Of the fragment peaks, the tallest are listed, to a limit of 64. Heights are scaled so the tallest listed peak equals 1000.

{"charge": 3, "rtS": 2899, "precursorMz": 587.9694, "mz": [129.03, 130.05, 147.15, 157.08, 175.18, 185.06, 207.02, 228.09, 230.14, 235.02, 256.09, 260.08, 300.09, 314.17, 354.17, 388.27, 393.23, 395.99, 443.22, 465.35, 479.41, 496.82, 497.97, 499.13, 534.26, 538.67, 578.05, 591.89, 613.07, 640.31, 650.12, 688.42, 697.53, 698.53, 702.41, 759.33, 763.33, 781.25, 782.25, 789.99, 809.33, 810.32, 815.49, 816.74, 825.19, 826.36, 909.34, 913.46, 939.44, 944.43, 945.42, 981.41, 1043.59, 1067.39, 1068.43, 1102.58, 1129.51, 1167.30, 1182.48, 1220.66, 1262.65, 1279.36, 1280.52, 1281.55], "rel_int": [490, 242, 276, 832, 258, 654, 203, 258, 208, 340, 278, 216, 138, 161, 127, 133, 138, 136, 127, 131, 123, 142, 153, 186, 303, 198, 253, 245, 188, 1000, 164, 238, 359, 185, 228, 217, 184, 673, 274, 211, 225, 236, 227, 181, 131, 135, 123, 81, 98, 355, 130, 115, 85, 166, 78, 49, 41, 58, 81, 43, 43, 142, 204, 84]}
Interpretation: AIAINPDSAQPYKW[+31.9898]R (confidence 90%)
Modified residues: dioxidation on W14; Theoretical neutral mass: 1760.8846 Da; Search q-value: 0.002; Neutral mass: 1760.886 Da; Residues whose order the peaks leave open: A1-I2, S8-A9, P11-K13
Assignments: 157.08 a2 or y1-H2O; 175.18 y1; 185.06 b2; 228.09 a3; 256.09 b3; 393.23 y2; 465.35 y11(3+) or b5-H2O; 534.26 y8(2+); 591.89 y9(2+); 640.31 y10(2+); 688.42 y11-H2O(2+); 697.53 y11(2+); 763.33 y5-H2O; 781.25 y5; 909.34 y6; 981.41 b10; 1067.39 y8; 1068.43 y8 13C; 1182.48 y9; 1262.65 y10-NH3; 1279.36 y10

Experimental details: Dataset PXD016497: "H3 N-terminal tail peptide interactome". The sample under study is from Xenopus laevis. Peptides were generated by digestion with trypsin. Tandem mass spectra were obtained on Orbitrap Fusion by means of HCD fragmentation. MS2 resolution: low (0.5 m/z tolerance).